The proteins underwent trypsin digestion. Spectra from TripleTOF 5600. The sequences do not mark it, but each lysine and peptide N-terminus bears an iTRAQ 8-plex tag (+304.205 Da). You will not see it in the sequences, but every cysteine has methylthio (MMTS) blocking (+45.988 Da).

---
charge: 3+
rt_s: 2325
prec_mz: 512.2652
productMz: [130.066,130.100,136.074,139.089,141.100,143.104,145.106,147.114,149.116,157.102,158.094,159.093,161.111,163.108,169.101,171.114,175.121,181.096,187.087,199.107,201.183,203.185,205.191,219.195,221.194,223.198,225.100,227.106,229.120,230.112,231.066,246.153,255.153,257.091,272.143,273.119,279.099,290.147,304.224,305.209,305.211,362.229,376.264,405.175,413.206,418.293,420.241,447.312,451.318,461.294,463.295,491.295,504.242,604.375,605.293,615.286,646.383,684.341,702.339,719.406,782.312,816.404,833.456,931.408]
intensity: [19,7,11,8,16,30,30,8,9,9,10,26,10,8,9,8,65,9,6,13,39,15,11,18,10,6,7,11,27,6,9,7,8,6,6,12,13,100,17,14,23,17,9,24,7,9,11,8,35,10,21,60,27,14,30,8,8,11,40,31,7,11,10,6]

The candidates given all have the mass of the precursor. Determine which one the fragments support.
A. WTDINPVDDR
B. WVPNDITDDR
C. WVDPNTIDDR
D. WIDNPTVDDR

D, that is, WIDNPTVDDR. Match counts for b and y ions: 5 for A, 4 for B, 4 for C and 11 for D.

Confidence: very high
Annotated peaks: 290.147 y2; 175.121 y1; 491.295 b1; 702.339 y6; 719.406 b3; 605.293 y5; 229.120 int. ID; 504.242 y4; 159.093 imm(W); 405.175 y3; 305.211 intact tag; 463.295 a1; 604.375 b2; 199.107 int. PT; 273.119 y2-NH3; 684.341 y6-H2O; 158.094 y1-NH3; 833.456 b4; 181.096 int. PT-H2O; 171.114 int. PT-CO; 413.206 int. PTVD; 931.408 y8